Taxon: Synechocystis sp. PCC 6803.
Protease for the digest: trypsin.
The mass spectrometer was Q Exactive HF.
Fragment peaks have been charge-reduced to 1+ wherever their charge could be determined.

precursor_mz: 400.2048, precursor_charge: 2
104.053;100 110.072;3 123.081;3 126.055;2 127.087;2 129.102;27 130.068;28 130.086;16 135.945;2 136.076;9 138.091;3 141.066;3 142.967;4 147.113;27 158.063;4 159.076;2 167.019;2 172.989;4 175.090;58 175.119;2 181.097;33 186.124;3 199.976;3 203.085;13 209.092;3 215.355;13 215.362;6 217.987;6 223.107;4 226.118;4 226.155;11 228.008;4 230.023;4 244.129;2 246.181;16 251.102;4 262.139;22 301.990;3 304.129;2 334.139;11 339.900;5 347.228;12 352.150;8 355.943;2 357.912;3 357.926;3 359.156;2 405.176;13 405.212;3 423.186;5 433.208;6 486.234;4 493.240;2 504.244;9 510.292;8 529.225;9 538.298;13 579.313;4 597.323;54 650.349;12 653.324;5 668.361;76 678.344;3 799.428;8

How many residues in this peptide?
7 residues long.

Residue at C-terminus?
K (lysine).

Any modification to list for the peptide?
Nope.

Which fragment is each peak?
104.053 imm(M), 129.102 y1-H2O, 130.086 y1-NH3, 136.076 imm(Y), 141.066 int AS-H2O, 147.113 y1, 159.076 int AS, 175.090 a2, 203.085 b2, 223.107 int SY-CO, 246.181 y2, 251.102 int SY, 334.139 int SYT-H2O, 347.228 y3, 352.150 int SYT, 423.186 int ASYT, 510.292 y4, 579.313 y5-H2O, 597.323 y5, 650.349 y6-H2O, 668.361 y6

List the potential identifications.
MASYTVK (0.99)

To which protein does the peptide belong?
Ferredoxin-1 (petF, P27320), residues 1 to 7.

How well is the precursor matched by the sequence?
The calculated value is m/z 400.2046, and the resulting error is +0.6 ppm.

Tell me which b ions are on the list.
b2.